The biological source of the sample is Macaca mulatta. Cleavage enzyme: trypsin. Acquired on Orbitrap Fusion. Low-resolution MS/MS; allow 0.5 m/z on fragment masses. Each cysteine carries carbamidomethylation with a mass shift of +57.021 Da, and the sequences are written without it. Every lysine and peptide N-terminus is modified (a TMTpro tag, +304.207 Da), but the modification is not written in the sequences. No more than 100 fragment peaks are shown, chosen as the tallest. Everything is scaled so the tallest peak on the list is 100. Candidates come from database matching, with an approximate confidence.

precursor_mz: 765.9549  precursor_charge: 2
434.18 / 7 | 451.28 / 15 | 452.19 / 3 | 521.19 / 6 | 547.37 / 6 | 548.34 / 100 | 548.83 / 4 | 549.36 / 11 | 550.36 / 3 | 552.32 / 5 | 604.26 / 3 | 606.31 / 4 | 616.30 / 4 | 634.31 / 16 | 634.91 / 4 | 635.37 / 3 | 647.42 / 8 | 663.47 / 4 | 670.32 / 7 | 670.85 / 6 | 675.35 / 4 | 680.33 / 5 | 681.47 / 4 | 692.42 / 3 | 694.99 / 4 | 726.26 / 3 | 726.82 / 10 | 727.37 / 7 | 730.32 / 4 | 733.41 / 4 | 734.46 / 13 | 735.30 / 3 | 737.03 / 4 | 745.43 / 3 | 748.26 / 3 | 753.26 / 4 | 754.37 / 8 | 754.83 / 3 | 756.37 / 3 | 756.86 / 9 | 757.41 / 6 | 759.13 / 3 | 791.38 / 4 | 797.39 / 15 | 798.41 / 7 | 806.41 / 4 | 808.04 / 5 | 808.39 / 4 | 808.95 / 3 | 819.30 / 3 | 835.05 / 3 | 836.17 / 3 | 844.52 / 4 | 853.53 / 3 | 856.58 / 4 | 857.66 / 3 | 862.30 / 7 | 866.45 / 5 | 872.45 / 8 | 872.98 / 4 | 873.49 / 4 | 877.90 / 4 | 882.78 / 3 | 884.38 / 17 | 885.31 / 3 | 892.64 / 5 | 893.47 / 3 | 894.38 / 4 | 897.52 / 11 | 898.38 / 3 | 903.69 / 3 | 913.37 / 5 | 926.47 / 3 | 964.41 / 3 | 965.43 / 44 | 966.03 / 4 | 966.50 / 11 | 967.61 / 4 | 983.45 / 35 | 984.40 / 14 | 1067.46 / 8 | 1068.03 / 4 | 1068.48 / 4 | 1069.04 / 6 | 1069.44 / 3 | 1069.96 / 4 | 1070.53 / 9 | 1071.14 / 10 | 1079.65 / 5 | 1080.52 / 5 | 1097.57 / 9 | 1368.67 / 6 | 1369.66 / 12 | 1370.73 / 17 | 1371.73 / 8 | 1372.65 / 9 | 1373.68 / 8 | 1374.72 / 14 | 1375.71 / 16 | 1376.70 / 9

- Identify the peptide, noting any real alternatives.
  ESIYSVPK (prob. 0.99)

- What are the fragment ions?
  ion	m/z
y2	548.34
b6-H2O	965.43
b6	983.45
b5	884.38
b3	634.31
b4	797.39
y1	451.28
b6 isotope	984.40
y4	734.46
y5	897.52
precursor-H2O 2+	756.86
y7	1097.57
y3	647.42
b4 isotope	798.41
b1	434.18
b2	521.19
b7	1080.52
b5-H2O	866.45
y7-H2O	1079.65
b3-H2O	616.30
a3	606.31
y5 isotope	898.38
y1 isotope	452.19
b5 isotope	885.31
y4 isotope	735.30

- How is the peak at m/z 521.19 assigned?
  Ion: b2. m/z: 521.19. Corresponds to the first 2 residues (ES), charge 1+.

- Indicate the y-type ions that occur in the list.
  y1, y2, y3, y4, y5 and y7.